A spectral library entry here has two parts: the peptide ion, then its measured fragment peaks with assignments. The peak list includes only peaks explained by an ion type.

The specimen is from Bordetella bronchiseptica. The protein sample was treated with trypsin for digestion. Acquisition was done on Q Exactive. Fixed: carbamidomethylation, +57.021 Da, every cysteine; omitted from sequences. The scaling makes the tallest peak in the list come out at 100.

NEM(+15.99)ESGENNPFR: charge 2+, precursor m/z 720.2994
102.055	21	Imm-E
120.081	57	Imm-F
175.119	100	y1
216.100	21	a2
244.093	33	b2
419.241	36	y3
533.282	24	y4
647.331	17	y5
833.392	29	y7
920.418	46	y8
1049.470	19	y9
1132.504	21	y10-CH4SO
ID confidence: confident